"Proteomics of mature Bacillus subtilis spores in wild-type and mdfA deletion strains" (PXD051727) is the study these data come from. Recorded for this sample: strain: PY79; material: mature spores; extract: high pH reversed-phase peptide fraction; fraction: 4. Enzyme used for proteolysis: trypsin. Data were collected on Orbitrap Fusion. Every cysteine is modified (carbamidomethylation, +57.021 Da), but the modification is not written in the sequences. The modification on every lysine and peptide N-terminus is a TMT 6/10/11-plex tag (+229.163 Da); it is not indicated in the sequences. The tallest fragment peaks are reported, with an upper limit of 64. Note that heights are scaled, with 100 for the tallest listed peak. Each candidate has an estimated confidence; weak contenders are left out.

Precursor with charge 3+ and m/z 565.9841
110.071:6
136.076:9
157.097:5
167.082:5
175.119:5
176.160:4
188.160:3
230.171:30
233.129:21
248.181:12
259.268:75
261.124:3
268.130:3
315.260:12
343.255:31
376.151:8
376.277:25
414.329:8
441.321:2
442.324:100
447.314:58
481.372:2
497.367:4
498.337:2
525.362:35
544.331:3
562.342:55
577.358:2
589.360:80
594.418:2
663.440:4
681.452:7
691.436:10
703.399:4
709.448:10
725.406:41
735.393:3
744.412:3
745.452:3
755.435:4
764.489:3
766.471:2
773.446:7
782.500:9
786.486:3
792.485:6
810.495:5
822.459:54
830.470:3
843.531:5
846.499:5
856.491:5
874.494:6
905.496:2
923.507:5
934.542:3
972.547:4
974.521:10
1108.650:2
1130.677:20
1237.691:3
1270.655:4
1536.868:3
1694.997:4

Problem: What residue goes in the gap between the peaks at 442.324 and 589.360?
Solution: The residue mass of methionine (M) with oxidation is 147.035, which matches the gap of 147.036.

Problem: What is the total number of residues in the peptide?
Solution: Number of residues: 11.

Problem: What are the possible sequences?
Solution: IVM[Oxidation]PSTPYDAK - 99%

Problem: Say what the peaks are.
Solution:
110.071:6 [unknown]
136.076:9 [imm. Y]
157.097:5 [unknown]
167.082:5 [unknown]
175.119:5 [unknown]
176.160:4 [unknown]
188.160:3 [unknown]
230.171:30 [tag ion]
233.129:21 [internal-PY-CO]
248.181:12 [unknown]
259.268:75 [unknown]
261.124:3 [internal-PY]
268.130:3 [unknown]
315.260:12 [a1]
343.255:31 [b1]
376.151:8 [internal-PYD]
376.277:25 [y1]
414.329:8 [a2]
441.321:2 [unknown]
442.324:100 [b2]
447.314:58 [y2]
481.372:2 [unknown]
497.367:4 [unknown]
498.337:2 [unknown]
525.362:35 [b3-CH4SO]
544.331:3 [y3-H2O]
562.342:55 [y3]
577.358:2 [unknown]
589.360:80 [b3]
594.418:2 [unknown]
663.440:4 [unknown]
681.452:7 [unknown]
691.436:10 [unknown]
703.399:4 [unknown]
709.448:10 [b5-CH4SO]
725.406:41 [y4]
735.393:3 [unknown]
744.412:3 [unknown]
745.452:3 [a5]
755.435:4 [b5-H2O]
764.489:3 [unknown]
766.471:2 [unknown]
773.446:7 [b5]
782.500:9 [unknown]
786.486:3 [unknown]
792.485:6 [unknown]
810.495:5 [b6-CH4SO]
822.459:54 [y5]
830.470:3 [unknown]
843.531:5 [unknown]
846.499:5 [a6]
856.491:5 [b6-H2O]
874.494:6 [b6]
905.496:2 [y6-H2O]
923.507:5 [y6]
934.542:3 [unknown]
972.547:4 [unknown]
974.521:10 [unknown]
1108.650:2 [unknown]
1130.677:20 [unknown]
1237.691:3 [unknown]
1270.655:4 [unknown]
1536.868:3 [unknown]
1694.997:4 [unknown]

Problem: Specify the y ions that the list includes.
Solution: y1, y2, y3, y4, y5 and y6.

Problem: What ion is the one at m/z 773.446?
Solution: The peak at m/z 773.446 is b5: the first 5 residues (IVMPS), charge 1+.

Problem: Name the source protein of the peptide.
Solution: 2-oxoisovalerate dehydrogenase subunit beta (bfmBAB, P37941), residues 145 to 155.

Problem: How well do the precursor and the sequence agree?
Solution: The error is -0.8 ppm, given a calculated m/z of 565.9846.